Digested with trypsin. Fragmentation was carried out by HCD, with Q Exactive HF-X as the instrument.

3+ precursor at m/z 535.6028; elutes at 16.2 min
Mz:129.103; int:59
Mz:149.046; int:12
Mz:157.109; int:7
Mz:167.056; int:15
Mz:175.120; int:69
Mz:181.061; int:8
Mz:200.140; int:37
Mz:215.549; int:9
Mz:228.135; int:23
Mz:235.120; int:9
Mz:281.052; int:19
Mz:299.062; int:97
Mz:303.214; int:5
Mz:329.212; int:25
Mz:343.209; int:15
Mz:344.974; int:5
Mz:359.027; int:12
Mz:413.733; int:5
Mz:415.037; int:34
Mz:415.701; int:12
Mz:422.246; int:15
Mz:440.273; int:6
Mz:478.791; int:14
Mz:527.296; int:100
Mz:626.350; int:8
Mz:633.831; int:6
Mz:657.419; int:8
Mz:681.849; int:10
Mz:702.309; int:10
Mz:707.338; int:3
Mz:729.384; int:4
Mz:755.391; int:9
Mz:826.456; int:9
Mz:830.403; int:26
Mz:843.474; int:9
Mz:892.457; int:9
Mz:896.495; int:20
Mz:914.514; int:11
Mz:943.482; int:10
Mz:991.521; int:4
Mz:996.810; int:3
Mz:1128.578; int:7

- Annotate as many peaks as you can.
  [(157.11, "y1-H2O"), (175.12, "y1"), (303.21, "y2"), (440.27, "y3"), (626.35, "y4"), (681.85, "y10++"), (707.34, "b11-NH3++"), (755.39, "y5"), (892.46, "y6"), (991.52, "y7"), (1128.58, "y8")]

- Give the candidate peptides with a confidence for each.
  QNPHHVHEWHKR, probability 0.99
Apparently also in the isolation window: KIKEDDAPR/2 at m/z 536.29, with y3 343.21, y6 702.31, y7 830.40, y8 943.48